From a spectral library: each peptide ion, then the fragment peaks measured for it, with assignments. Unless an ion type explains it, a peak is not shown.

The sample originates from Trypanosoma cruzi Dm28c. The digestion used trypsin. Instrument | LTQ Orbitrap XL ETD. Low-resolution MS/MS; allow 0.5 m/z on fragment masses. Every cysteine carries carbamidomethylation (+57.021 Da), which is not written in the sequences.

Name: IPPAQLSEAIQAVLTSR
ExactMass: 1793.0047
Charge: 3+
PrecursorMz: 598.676
mass: [262.19,363.34,364.26,444.54,445.20,454.48,476.27,477.27,507.29,510.79,575.37,610.53,646.36,660.12,716.35,767.15,774.55,775.49,836.46,907.51,908.56,1020.59]
abundance: [25,36,8,17,70,27,45,11,9,53,23,100,36,93,43,31,28,11,15,33,14,8]
annotation: ["y2","y3","y3 isotope","y8 2+","b9-H2O 2+","b9 2+","y4","y4 isotope","b5","b10 2+","y5","b12 2+","y6","b13 2+","b14 2+","b15 2+","y7","y7 isotope","b8","b9","b9 isotope","b10"]
Confidence in the match: 99%

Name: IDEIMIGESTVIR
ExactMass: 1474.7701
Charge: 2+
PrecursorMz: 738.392
mass: [229.15,288.27,358.23,359.21,387.29,443.36,453.29,471.32,472.38,488.37,574.30,575.40,576.42,584.31,602.36,603.30,697.49,698.48,704.41,705.50,743.40,744.53,761.48,762.42,772.55,873.52,874.53,875.52,901.43,902.50,970.57,988.46,1005.56,1006.58,1118.69,1119.62,1170.54,1188.65,1301.69,1302.65]
abundance: [2,2,16,3,4,4,2,11,2,10,4,20,4,7,23,7,10,6,16,7,4,2,100,28,5,2,40,18,8,4,2,3,30,13,4,2,2,2,3,3]
annotation: ["b2","y2","b3","b3 isotope","y3","a4","b4-H2O","b4","b4 isotope","y4","a5","y5","y5 isotope","b5-H2O","b5","b5 isotope","b6-H2O","b6-H2O isotope","y6","y6 isotope","y7-H2O","y7-H2O isotope","y7","y7 isotope","b7","a8","y8","y8 isotope","b8","b8 isotope","b9-H2O","b9","y9","y9 isotope","y10","y10 isotope","b11-H2O","b11","b12","b12 isotope"]
Confidence in the match: 99%